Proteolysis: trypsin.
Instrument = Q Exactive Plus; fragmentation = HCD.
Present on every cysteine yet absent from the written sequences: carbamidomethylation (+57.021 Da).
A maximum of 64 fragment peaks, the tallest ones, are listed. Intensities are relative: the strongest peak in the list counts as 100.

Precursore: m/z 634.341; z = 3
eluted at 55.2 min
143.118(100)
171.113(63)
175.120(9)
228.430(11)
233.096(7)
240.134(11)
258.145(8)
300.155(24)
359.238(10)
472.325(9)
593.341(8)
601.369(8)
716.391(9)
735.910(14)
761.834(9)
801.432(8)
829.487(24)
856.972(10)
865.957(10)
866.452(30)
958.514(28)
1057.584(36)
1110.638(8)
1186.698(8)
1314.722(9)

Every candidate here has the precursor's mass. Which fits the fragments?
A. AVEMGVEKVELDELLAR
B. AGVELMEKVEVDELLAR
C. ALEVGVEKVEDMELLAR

AVEMGVEKVELDELLAR, choice A.

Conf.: very high
Matched peaks: 175.120 -> y1, 359.238 -> y3, 472.325 -> y4, 601.369 -> y5, 716.391 -> y6, 829.487 -> y7, 958.514 -> y8, 1057.584 -> y9, 593.341 -> y10^2, 1314.722 -> y11, 735.910 -> y13^2, 801.432 -> y14^2, 865.957 -> y15^2, 171.113 -> b2, 300.155 -> b3, 143.118 -> a2, 240.134 -> internal-EK-18, 258.145 -> internal-EK